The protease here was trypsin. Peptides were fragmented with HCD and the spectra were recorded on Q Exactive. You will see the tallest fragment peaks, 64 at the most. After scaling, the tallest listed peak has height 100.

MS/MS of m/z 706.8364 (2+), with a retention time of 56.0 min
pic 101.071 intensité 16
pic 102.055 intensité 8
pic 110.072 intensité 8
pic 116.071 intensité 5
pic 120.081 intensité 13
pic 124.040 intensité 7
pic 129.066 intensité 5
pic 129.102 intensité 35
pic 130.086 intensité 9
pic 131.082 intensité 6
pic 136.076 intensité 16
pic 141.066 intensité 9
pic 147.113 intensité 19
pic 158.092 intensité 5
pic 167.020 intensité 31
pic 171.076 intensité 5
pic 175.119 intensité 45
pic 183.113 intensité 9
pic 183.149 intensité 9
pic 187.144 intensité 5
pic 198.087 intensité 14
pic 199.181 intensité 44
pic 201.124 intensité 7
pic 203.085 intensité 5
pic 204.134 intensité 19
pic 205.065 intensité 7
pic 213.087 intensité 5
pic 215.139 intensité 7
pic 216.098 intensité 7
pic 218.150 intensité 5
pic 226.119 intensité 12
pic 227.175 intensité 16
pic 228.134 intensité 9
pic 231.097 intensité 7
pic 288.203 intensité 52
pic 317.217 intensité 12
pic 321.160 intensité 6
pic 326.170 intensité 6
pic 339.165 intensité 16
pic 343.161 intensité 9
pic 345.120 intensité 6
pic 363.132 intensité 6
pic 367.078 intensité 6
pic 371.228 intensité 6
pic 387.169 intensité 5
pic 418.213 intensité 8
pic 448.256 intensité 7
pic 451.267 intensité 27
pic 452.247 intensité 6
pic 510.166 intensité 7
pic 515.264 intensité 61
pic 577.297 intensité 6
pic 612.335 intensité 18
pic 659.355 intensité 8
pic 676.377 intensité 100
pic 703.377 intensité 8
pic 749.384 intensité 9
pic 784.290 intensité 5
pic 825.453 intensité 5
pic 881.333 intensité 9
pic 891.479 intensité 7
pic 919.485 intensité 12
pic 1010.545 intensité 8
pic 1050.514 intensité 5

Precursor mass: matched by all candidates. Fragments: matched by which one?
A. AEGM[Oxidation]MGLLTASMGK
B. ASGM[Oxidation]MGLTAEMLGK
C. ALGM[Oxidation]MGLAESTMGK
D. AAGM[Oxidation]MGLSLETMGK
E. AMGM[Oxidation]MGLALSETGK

ASGM[Oxidation]MGLTAEMLGK, listed as B. How many b and y ions does each candidate match? 2 for A, 10 for B, 2 for C, 2 for D and 3 for E.

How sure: confident
Marked peaks:
| m/z | ion |
|---|---|
| 102.055 | immonium E |
| 129.102 | y1-H2O |
| 130.086 | y1-NH3 |
| 131.082 | a2 |
| 141.066 | b2-H2O |
| 147.113 | y1 |
| 198.087 | b3-H2O |
| 204.134 | y2 |
| 216.098 | b3 |
| 317.217 | y3 |
| 345.120 | b4-H2O |
| 363.132 | b4 |
| 448.256 | y4 |
| 577.297 | y5 |
| 749.384 | y7 |
| 919.485 | y9 |
| 1050.514 | y10 |